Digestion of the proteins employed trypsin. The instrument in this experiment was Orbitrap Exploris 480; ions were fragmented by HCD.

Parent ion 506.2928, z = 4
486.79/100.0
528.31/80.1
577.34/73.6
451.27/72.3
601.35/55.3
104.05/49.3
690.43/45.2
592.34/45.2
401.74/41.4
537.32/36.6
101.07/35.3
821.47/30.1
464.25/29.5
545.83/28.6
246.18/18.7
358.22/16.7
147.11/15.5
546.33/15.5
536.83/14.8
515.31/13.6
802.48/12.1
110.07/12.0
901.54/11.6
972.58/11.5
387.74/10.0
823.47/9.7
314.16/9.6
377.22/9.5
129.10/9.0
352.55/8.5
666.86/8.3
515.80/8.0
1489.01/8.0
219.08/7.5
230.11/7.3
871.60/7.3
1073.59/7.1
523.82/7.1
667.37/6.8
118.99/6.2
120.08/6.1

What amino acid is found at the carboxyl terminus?
K, that is, lysine.

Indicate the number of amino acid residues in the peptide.
Length: 18 residues.

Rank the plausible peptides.
1. HAQRPVIVATQMLLSMVK - secure, 99%

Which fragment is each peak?
m/z 101.07: Imm-Q
m/z 104.05: Imm-M
m/z 110.07: Imm-H
m/z 129.10: y1-H2O
m/z 147.11: y1
m/z 219.08: int SM
m/z 230.11: int TQ
m/z 246.18: y2
m/z 358.22: int MLL
m/z 377.22: y3
m/z 401.74: b7 2+
m/z 451.27: b8 2+
m/z 464.25: y4
m/z 486.79: b9 2+
m/z 528.31: b10-H2O 2+
m/z 537.32: b10 2+
m/z 577.34: y5
m/z 592.34: b11-H2O 2+
m/z 601.35: b11 2+
m/z 690.43: y6
m/z 802.48: b7
m/z 821.47: y7
m/z 823.47: b15 2+
m/z 901.54: b8
m/z 972.58: b9

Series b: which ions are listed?
b7, b8, b9, b10, b11 and b15.

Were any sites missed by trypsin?
No site was missed.